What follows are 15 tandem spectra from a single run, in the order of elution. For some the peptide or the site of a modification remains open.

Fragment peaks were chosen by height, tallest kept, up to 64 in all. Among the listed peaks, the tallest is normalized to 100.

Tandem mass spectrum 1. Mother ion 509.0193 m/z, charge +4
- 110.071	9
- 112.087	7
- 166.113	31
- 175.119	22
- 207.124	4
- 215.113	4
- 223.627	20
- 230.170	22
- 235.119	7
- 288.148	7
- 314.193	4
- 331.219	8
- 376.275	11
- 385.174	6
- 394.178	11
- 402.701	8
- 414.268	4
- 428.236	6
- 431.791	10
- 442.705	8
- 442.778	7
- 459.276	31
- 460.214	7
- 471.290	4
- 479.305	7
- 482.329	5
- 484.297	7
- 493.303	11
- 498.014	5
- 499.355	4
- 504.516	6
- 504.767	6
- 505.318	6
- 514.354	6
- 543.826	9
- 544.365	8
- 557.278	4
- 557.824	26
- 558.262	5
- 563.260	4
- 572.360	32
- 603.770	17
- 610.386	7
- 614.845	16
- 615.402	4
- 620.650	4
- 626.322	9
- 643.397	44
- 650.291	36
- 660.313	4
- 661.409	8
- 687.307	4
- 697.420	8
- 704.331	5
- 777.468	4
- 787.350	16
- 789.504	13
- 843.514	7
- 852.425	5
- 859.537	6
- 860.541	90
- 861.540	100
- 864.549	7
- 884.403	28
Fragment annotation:
166.11  y2++
557.82  b8++
175.12  y1
230.17  tag ion
223.63  y3++
603.77  y10++
614.85  b9++
493.30  b7++
331.22  y2
697.42  b4-NH3
484.30  b7-H2O++
288.15  y4++
460.21  y7++
610.39  b3-NH3
112.09  imm. R-NH3
442.78  b6++
428.24  y3-H2O
504.77  p-NH3++++
504.52  p-H2O++++
704.33  y5
482.33  b2-NH3
558.26  y4-NH3
314.19  y2-NH3
687.31  y5-NH3
499.36  b2
414.27  b5++
660.31  y11++
557.28  y4-H2O
215.11  y3-NH3++
Potential peptides: {"[TMT6plex]-RLQSIGTENTEEN[Deamidated]RR": "near certain"}
Modifications: a TMT 6/10/11-plex tag on the N-terminus and deamidation on N13 | Elemental formula: C79[13C]4H142N27[15N]O31 | Explained intensity: 33% | Bonds covered: 12 of 14 | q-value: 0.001

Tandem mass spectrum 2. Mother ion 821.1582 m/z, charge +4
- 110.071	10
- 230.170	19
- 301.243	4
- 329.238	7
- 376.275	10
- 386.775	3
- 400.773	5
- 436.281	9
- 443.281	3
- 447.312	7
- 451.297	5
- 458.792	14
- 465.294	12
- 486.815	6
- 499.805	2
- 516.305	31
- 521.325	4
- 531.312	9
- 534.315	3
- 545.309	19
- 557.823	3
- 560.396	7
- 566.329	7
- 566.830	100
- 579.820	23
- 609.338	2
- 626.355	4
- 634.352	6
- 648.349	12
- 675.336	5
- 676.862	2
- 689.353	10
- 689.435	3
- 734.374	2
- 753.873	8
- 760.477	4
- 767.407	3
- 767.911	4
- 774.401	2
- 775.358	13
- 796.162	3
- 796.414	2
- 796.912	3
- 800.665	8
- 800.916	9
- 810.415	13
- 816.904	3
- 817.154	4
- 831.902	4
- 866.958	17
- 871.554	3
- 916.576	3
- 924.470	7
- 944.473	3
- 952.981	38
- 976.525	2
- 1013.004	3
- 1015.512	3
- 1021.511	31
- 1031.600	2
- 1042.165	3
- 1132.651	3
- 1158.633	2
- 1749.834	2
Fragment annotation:
1021.51  y16++
516.31  y7++
230.17  tag ion
866.96  y13++
458.79  y6++
810.42  y12++
775.36  b9++
465.29  b4++
376.28  y1
110.07  imm. H
689.35  y10++
753.87  y11++
329.24  b1
560.40  y3
447.31  y2
924.47  y14++
400.77  b3++
831.90  b10++
760.48  y5
817.15  p-NH3++++ isotope
301.24  a1
944.47  y15-NH3++
443.28  b2
1013.00  y16-NH3++
816.90  p-NH3++++
689.44  y4
916.58  y6
609.34  y9++
1031.60  y7
Potential peptides: {"[TMT6plex]-VNK[TMT6plex]EC[Trioxidation]C[Carbamidomethyl]HGDLLEC[Carbamidomethyl]ADDRAELAK[TMT6plex]": "very likely"}
Modifications: a TMT 6/10/11-plex tag on the N-terminus, a TMT 6/10/11-plex tag on K3, trioxidation on C5, carbamidomethylation on C6, carbamidomethylation on C13 and a TMT 6/10/11-plex tag on K22 | Elemental formula: C126[13C]12H228N35[15N]3O47S3 | Explained intensity: 45% | Bonds covered: 18 of 21 | Protein's organism: Mus musculus

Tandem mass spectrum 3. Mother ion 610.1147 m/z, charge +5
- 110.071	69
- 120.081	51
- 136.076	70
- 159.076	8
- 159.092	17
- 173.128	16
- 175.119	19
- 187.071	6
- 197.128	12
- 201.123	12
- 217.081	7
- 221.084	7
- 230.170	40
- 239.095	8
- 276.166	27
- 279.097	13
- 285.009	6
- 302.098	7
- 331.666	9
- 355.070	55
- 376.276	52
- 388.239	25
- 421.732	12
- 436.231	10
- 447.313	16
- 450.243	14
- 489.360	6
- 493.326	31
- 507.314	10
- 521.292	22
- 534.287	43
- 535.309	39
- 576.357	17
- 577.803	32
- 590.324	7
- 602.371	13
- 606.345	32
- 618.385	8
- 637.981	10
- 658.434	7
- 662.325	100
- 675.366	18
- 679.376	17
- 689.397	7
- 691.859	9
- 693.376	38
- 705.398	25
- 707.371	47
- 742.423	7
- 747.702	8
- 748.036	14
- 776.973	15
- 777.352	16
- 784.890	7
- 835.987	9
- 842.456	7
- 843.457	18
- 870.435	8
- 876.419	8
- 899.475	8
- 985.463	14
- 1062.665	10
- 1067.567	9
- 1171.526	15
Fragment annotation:
662.33  y5
110.07  imm. H
120.08  imm. F
230.17  tag ion
535.31  b3
693.38  b5
606.35  b4
388.24  b2
175.12  y1
675.37  b5-H2O
777.35  y6
748.04  y16+++ isotope
637.98  y13+++
436.23  y3
507.31  a3
331.67  y5++
747.70  y16+++
876.42  y7
Potential peptides: {"[TMT6plex]-GTFASLSELH[Oxidation]C[Carbamidomethyl]DK[TMT6plex]LHVDPENFR": "toss-up", "[TMT6plex]-GTFASLSELHC[Carbamidomethyl]DK[TMT6plex]LH[Oxidation]VDPENFR": "long shot"}
These differ only in where the modification sits.

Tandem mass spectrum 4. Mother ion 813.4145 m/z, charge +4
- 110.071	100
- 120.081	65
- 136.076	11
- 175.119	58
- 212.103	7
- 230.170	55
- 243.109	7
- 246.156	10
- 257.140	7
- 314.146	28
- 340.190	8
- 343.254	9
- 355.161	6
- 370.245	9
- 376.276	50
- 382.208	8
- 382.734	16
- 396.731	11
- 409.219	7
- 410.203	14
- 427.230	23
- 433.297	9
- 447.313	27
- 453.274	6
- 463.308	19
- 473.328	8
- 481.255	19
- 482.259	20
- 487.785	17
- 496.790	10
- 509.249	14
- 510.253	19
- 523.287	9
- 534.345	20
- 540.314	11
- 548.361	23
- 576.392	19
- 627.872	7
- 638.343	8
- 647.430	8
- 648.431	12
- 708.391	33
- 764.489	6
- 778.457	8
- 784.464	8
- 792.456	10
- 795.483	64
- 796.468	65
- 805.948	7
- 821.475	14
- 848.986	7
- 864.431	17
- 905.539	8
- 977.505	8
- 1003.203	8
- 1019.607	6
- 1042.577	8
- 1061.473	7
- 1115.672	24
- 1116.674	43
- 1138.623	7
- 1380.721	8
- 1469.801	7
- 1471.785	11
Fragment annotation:
110.07  imm. H
120.08  imm. F
230.17  tag ion
376.28  y1
708.39  y4
314.15  int(ANAG)
447.31  y2
548.36  y3
487.79  b8-H2O++
821.48  y5
396.73  b6++
792.46  b6
496.79  b8++
340.19  b5++
905.54  b7
243.11  int(NAG)
212.10  int(GPG)
453.27  b7++
Potential peptides: {"[TMT6plex]-HTGPGILSMANAGPNTN[Deamidated]GSQFFIC[Carbamidomethyl]TAK[TMT6plex]": "toss-up", "[TMT6plex]-HTGPGILSMAN[Deamidated]AGPNTNGSQFFIC[Carbamidomethyl]TAK[TMT6plex]": "long shot", "[TMT6plex]-HTGPGILSMANAGPN[Deamidated]TNGSQFFIC[Carbamidomethyl]TAK[TMT6plex]": "long shot"}
These differ only in where the modification sits.
Protein's organism: Mus musculus

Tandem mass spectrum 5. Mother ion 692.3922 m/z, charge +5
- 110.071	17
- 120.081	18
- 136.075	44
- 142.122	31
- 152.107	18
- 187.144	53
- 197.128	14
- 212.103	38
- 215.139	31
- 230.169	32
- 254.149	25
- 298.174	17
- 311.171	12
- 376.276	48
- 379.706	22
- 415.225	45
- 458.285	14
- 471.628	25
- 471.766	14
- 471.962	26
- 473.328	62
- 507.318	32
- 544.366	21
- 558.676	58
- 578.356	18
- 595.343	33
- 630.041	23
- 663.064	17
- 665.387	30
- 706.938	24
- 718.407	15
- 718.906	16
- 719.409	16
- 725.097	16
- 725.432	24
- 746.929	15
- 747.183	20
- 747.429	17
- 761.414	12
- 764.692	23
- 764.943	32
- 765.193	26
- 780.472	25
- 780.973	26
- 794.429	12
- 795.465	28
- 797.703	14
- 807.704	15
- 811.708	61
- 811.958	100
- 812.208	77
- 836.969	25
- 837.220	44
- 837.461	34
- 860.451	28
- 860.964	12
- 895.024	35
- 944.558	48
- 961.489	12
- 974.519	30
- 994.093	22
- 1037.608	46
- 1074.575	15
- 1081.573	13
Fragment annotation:
558.68  y10+++
187.14  a2
944.56  y12++
376.28  y1
1037.61  y14++
895.02  y11++
507.32  y5-NH3++
230.17  tag ion
215.14  b2
795.47  y17+++
780.97  y9++
254.15  b3-H2O
725.43  y15+++ isotope
630.04  y12+++
994.09  y13++
544.37  y3
120.08  imm. F
298.17  int(VPT)
663.06  y13+++
725.10  y15+++
1074.58  b10
197.13  b2-H2O
311.17  int(PNV)
Potential peptides: {"LTGMAFRVPTPNVSVVDLTC[Carbamidomethyl]RLEK[TMT6plex]PAK[TMT6plex]": "very likely"}
Modifications: carbamidomethylation on C20, a TMT 6/10/11-plex tag on K24 and a TMT 6/10/11-plex tag on K27 | Elemental formula: C148[13C]8H263N39[15N]2O42S2 | Explained intensity: 36% | Bonds covered: 11 of 26 | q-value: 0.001

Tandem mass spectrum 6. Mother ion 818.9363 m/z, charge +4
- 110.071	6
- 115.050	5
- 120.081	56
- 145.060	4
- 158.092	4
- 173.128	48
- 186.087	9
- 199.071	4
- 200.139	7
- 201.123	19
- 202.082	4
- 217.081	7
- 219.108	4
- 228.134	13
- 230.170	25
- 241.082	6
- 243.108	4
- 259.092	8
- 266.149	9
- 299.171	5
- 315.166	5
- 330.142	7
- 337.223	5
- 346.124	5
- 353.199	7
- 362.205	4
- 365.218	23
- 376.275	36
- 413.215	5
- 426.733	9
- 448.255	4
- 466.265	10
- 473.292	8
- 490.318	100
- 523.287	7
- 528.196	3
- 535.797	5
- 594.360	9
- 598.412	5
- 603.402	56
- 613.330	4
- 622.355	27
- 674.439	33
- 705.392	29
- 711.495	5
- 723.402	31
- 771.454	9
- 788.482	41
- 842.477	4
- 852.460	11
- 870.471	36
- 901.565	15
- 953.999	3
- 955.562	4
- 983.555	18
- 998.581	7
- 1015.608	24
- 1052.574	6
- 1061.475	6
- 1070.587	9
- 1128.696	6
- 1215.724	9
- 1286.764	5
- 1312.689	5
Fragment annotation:
490.32  y2
603.40  y3
120.08  imm. F
173.13  a2
788.48  y5
376.28  y1
674.44  y4
723.40  b8
705.39  b8-H2O
230.17  tag ion
1015.61  y7
365.22  int(VPPA)
201.12  b2
901.57  y6
228.13  int(IN)
466.27  b5
186.09  int(GQ)
266.15  int(PPA)
1215.72  y9
1070.59  b11
771.45  y5-NH3
259.09  int(EE)
473.29  y2-NH3
523.29  int(PPAVTG)
217.08  int(SE)
998.58  y7-NH3
200.14  int(IN-CO)
330.14  int(SGGQ)
1052.57  b11-H2O
1128.70  y8
241.08  int(EE-H2O)
346.12  int(SEE)
413.22  int(NLNA)
1286.76  y10
315.17  int(SIN)
115.05  int(GG)
299.17  int(LNA)
243.11  int(GGQ)
202.08  int(SGG)
199.07  int(SE-H2O)
362.21  int(TFL)
145.06  int(SG)
158.09  int(GQ-CO)
448.26  b5-H2O
Potential peptides: {"TVPPAVTGVTFLSGGQSEEEASINLNAINK[TMT6plex]": "very likely"}
Modifications: a TMT 6/10/11-plex tag on K30 | Elemental formula: C140[13C]4H235N36[15N]O49 | Explained intensity: 81% | Bonds covered: 14 of 29 | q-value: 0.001 | Protein's organism: Mus musculus

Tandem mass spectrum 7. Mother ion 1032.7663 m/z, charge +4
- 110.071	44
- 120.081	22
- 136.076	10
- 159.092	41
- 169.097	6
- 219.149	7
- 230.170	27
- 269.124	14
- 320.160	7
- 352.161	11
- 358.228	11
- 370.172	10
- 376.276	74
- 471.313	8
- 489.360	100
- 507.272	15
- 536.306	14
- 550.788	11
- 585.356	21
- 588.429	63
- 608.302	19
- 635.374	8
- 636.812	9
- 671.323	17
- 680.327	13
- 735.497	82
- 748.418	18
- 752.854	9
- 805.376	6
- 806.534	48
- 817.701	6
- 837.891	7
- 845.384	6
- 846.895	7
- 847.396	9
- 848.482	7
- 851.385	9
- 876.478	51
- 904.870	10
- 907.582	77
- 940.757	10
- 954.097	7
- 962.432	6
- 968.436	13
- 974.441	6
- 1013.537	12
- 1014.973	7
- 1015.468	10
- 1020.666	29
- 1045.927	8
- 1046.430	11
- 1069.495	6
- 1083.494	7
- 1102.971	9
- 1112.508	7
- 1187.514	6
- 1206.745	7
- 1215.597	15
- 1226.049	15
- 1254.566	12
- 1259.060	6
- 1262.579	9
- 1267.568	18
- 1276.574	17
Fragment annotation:
489.36  y2
735.50  y4
907.58  y6
376.28  y1
588.43  y3
876.48  b5
806.53  y5
110.07  imm. H
159.09  imm. W
1020.67  y7
230.17  tag ion
120.08  imm. F
585.36  b3
608.30  b8++
748.42  b4
1267.57  b22-H2O++
1276.57  b22++
671.32  b10-H2O++
1226.05  b21++
507.27  b6++
1215.60  b8
269.12  int(PGN)
680.33  b10++
1013.54  b6
550.79  b7++
358.23  b1
1015.47  b16++ isotope
370.17  int(GNTP)
136.08  imm. Y
940.76  b25+++
636.81  b9++
752.85  b11-H2O++
851.39  b22+++
847.40  b13-H2O++ isotope
471.31  b2
1014.97  b16++
1083.49  b17++
320.16  int(TAF)
848.48  a5
846.90  b13-H2O++
1206.75  y8
974.44  b26+++
817.70  b21+++
805.38  b12++
Potential peptides: {"[TMT6plex]-QLNYQHSDGSYSTFGNHGGGNTPGNTWLTAFVLK[TMT6plex] at M+1": "near certain"}
Modifications: a TMT 6/10/11-plex tag on the N-terminus and a TMT 6/10/11-plex tag on K34 | Elemental formula: C179[13C]8H274N48[15N]2O56 | Explained intensity: 86% | Bonds covered: 24 of 33 | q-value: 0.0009 | Protein's organism: Mus musculus

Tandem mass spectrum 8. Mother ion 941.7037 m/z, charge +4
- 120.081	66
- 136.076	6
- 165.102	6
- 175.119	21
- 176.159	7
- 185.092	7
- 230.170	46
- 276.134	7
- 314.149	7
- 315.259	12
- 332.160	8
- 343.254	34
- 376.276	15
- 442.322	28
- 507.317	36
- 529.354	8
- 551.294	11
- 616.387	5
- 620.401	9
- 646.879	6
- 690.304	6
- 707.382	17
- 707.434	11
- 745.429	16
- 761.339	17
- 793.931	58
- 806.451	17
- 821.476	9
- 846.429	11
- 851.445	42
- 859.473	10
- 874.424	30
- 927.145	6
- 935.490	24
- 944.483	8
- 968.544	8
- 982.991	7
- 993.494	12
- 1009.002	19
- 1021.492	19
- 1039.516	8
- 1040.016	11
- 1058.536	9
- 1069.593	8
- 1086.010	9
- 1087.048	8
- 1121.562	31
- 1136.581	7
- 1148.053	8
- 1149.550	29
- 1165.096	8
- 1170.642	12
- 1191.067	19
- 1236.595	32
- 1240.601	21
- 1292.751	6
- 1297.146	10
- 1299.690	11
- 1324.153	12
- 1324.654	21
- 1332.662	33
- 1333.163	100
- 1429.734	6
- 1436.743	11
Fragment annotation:
120.08  imm. F
230.17  tag ion
507.32  y2
1121.56  a9
874.42  b7
1149.55  b9
1021.49  b8
761.34  b6
376.28  y1
1170.64  y8
993.49  a8
1299.69  y9
1436.74  y10
707.43  y4
846.43  a7
620.40  y3
1086.01  y17++
821.48  y5
1069.59  y7
332.16  int(PSF)
968.54  y6
314.15  int(PSF-H2O)
690.30  b5
Potential peptides: {"FRC[Carbamidomethyl]PEALFQPSFLGMESC[Carbamidomethyl]GIHETTFNSIMK[TMT6plex]": "near certain"}
Modifications: carbamidomethylation on C3, carbamidomethylation on C18 and a TMT 6/10/11-plex tag on K30 | Elemental formula: C164[13C]4H256N41[15N]O48S4 | Explained intensity: 37% | Bonds covered: 16 of 29 | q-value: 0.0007

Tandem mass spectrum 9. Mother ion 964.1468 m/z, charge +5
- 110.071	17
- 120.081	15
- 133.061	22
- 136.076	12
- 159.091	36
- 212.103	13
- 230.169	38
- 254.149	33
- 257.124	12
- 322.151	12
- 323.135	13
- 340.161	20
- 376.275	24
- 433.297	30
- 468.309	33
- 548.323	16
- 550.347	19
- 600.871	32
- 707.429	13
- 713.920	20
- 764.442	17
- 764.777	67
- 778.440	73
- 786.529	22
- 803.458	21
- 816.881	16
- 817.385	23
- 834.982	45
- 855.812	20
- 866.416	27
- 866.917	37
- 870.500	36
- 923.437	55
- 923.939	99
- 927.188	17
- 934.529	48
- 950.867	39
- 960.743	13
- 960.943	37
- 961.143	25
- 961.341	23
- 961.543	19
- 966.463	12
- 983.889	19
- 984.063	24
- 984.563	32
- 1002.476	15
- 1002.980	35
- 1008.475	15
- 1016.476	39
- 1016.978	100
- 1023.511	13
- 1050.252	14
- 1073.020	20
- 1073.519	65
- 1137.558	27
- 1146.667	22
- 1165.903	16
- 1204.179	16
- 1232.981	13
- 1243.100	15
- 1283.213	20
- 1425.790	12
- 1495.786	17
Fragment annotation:
778.44  b10++
764.78  y15+++
934.53  b13++
834.98  b11++
950.87  y21+++
230.17  tag ion
960.94  p-NH3^5 isotope
870.50  b12++
468.31  y4++
600.87  b7++
984.56  b14++ isotope
961.14  p-NH3^5 2nd isotope
376.28  y1
984.06  b14++
961.34  p-NH3^5 3rd isotope
1146.67  y15++
713.92  b9++
1283.21  y18++
855.81  y18+++
550.35  b6++
983.89  y22+++
927.19  y20+++
1204.18  y16++
1050.25  y24+++
707.43  y13+++
960.74  p-NH3^5
1425.79  y21++
Potential peptides: {"[TMT6plex]-QSK[TMT6plex]PVTTPEEIAQVATISAN[Deamidated]GDK[TMT6plex]DIGNIISDAMK[TMT6plex]K[TMT6plex]": "very likely"}
Modifications: a TMT 6/10/11-plex tag on the N-terminus, a TMT 6/10/11-plex tag on K3, deamidation on N20, a TMT 6/10/11-plex tag on K23, a TMT 6/10/11-plex tag on K34 and a TMT 6/10/11-plex tag on K35 | Elemental formula: C196[13C]20H364N47[15N]5O67S | Explained intensity: 44% | Bonds covered: 15 of 34 | Protein's organism: Mus musculus

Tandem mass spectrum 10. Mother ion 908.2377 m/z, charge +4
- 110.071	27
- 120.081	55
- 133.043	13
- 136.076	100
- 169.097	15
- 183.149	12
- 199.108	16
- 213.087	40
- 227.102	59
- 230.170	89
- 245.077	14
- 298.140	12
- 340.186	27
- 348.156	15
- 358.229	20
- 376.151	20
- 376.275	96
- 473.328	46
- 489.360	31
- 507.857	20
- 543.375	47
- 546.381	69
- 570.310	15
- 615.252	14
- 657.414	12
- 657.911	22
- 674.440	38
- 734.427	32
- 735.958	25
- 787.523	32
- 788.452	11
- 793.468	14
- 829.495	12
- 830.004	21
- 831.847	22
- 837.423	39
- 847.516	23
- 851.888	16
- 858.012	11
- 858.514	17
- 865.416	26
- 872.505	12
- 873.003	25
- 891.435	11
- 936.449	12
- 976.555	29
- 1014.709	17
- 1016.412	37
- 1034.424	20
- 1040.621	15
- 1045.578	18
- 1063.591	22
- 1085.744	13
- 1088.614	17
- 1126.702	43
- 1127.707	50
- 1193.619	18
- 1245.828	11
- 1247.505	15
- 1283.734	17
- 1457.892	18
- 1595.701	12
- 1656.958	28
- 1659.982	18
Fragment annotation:
136.08  imm. Y
376.28  y1
230.17  tag ion
543.38  y6++
734.43  b4
976.56  b6
735.96  y10++
847.52  b5
1063.59  b7
657.91  y8++
507.86  y5++
1045.58  b7-H2O
1014.71  y5
793.47  y11++
1085.74  y6
872.51  y13++
829.50  b5-H2O
Potential peptides: {"[TMT6plex]-IVEYLQ[Deamidated]SYDEITAMTGDGVNDAPALK[TMT6plex]K[TMT6plex]": "very likely"}
Modifications: a TMT 6/10/11-plex tag on the N-terminus, deamidation on Q6, a TMT 6/10/11-plex tag on K26 and a TMT 6/10/11-plex tag on K27 | Elemental formula: C153[13C]12H264N33[15N]3O52S | Explained intensity: 34% | Bonds covered: 11 of 26 | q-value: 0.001 | Protein's organism: Mus musculus

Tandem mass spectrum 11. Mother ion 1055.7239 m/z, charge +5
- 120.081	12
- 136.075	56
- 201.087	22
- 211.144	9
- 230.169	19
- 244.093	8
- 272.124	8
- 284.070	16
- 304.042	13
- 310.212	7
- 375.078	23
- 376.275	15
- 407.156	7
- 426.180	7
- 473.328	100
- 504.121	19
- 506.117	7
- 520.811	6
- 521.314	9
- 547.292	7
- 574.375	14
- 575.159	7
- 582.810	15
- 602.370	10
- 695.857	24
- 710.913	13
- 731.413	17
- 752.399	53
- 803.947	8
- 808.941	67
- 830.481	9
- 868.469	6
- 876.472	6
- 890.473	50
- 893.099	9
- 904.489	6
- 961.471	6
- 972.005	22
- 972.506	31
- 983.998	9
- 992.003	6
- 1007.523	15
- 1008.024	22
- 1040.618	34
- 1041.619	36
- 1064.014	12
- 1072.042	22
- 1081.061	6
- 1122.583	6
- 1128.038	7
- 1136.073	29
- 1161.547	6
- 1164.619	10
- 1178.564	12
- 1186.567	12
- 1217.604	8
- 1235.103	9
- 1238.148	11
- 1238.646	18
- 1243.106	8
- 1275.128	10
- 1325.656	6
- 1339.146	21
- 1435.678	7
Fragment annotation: no assignments
Potential peptides: none found

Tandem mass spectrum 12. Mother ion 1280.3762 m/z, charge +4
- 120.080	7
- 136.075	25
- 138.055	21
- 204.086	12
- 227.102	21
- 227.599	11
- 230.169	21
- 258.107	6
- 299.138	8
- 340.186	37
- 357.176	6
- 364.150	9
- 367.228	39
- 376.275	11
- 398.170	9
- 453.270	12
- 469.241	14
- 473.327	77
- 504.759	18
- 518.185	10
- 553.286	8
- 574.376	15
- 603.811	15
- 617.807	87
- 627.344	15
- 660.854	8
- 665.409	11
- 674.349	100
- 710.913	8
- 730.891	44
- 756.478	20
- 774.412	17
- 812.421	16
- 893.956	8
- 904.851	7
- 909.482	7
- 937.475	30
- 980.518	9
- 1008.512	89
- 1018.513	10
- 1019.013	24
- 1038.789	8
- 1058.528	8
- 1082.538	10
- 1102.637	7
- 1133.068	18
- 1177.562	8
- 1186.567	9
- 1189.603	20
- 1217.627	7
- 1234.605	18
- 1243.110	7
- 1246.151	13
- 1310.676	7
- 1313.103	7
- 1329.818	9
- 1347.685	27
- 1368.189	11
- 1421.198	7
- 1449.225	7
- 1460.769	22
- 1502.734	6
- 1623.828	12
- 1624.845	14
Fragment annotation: no assignments
Potential peptides: unassigned

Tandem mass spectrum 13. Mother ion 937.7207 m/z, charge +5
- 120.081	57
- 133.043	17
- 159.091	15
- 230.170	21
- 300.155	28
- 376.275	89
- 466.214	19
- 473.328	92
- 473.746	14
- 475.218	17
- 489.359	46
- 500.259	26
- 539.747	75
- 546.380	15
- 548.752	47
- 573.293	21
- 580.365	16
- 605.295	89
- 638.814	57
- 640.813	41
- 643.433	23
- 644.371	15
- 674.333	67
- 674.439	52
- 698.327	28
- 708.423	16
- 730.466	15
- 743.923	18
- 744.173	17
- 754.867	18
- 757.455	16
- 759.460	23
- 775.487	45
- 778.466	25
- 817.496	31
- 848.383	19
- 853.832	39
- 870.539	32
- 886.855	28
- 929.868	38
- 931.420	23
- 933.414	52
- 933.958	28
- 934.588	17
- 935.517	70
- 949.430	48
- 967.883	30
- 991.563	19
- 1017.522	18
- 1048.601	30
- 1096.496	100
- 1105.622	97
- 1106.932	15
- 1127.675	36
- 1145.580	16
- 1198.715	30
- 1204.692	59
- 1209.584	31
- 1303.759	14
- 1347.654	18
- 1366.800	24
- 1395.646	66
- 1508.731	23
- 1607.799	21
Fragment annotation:
120.08  imm. F
853.83  b17+++
929.87  b19+++
1127.68  y10
870.54  y7
967.88  b20+++
1198.72  y11
886.86  b18+++
778.47  b15+++
1366.80  y13
759.46  b14+++
230.17  tag ion
991.56  b21+++
133.04  imm. C(cam)
757.46  y6
644.37  y5
Potential peptides: {"[TMT6plex]-SLLGK[TMT6plex]DVLFLK[TMT6plex]DC[Carbamidomethyl]VGPEVENAC[Carbamidomethyl]ANPAAGTVILLENLR at M+1": "toss-up", "[TMT6plex]-SLLGK[TMT6plex]DVLFLK[TMT6plex]DC[Carbamidomethyl]VGPEVEN[Deamidated]AC[Carbamidomethyl]ANPAAGTVILLENLR": "long shot", "[TMT6plex]-SLLGK[TMT6plex]DVLFLK[TMT6plex]DC[Carbamidomethyl]VGPEVENAC[Carbamidomethyl]AN[Deamidated]PAAGTVILLENLR": "long shot"}
The 1 Da shift has two readings: isotope or deamidation.
Protein's organism: Mus musculus

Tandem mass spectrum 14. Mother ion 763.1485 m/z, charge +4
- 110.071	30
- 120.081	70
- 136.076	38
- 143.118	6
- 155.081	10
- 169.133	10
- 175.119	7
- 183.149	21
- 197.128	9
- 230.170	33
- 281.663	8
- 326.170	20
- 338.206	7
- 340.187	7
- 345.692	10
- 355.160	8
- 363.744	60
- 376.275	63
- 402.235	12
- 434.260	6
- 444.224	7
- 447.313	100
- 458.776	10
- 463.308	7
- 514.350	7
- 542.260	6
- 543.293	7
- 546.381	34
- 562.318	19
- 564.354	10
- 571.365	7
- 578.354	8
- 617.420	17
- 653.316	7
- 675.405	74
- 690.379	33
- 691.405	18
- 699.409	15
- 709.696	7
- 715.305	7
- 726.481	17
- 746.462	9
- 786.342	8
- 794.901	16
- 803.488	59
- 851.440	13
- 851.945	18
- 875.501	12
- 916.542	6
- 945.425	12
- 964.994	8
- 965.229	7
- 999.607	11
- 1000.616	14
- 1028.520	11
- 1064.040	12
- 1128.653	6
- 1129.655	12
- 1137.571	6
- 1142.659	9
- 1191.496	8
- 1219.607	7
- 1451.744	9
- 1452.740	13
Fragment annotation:
120.08  imm. F
376.28  y1
363.74  y4++
136.08  imm. Y
230.17  tag ion
326.17  int(LDP)
726.48  y4
699.41  y11++
945.43  b5
1142.66  y8
1191.50  b7
653.32  b3
Potential peptides: {"[TMT6plex]-FM[Oxidation]EYEMDLTFVGVVGMLDPPRK[TMT6plex] at M+1": "very likely"}
Modifications: a TMT 6/10/11-plex tag on the N-terminus, oxidation on M2 and a TMT 6/10/11-plex tag on K22 | Elemental formula: C133[13C]8H220N28[15N]2O38S3 | Explained intensity: 31% | Bonds covered: 7 of 21 | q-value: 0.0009 | Protein's organism: Mus musculus

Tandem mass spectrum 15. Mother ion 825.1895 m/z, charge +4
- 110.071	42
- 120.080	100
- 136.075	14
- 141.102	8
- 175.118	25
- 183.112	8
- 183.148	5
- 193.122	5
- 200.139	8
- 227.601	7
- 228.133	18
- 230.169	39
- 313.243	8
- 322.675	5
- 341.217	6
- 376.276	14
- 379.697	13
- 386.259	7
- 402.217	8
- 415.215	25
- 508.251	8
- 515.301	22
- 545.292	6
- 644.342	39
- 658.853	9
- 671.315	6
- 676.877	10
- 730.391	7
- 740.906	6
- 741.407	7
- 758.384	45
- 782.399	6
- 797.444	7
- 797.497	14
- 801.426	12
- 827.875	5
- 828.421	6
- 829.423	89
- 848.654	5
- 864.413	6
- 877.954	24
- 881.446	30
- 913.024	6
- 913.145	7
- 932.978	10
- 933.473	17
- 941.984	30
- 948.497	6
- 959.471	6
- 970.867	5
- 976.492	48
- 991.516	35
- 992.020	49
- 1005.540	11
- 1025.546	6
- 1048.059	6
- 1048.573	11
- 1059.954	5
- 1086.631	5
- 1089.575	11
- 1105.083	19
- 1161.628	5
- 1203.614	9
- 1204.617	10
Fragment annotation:
120.08  imm. F
829.42  b6
992.02  y14++ isotope
976.49  b7
758.38  b5
644.34  b4
230.17  tag ion
991.52  y14++
881.45  y7
941.98  y13++
175.12  y1
877.95  y12++
515.30  b3
1105.08  y16++
228.13  int(LN)
933.47  y13-NH3++
136.08  imm. Y
801.43  a6
1089.58  b8
932.98  y13-H2O++
676.88  y9++
1204.62  b9 isotope
1203.61  b9
402.22  b2
200.14  int(LN-CO)
508.25  y4
730.39  a5
741.41  y10++
959.47  b7-NH3
1048.06  y15++
671.32  y5
864.41  y7-NH3
948.50  a7
341.22  int(LNL)
1161.63  y17++
Potential peptides: {"[TMT6plex]-GDLENAFLNLVQC[Carbamidomethyl]IQ[Deamidated]NK[TMT6plex]PLYFADR": "likely", "[TMT6plex]-GDLENAFLNLVQ[Deamidated]C[Carbamidomethyl]IQNK[TMT6plex]PLYFADR": "long shot", "[TMT6plex]-GDLENAFLNLVQC[Carbamidomethyl]IQN[Deamidated]K[TMT6plex]PLYFADR": "long shot"}
These differ only in where the modification sits.
Protein's organism: Mus musculus

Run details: Organism(s): Mus musculus. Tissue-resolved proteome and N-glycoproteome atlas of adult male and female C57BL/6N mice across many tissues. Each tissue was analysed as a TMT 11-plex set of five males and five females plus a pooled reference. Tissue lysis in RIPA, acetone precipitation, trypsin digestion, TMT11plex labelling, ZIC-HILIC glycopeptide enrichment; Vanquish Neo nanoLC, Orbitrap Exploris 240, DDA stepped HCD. Digest: trypsin. MS2 spectra: HCD, acquired on Orbitrap Exploris 240.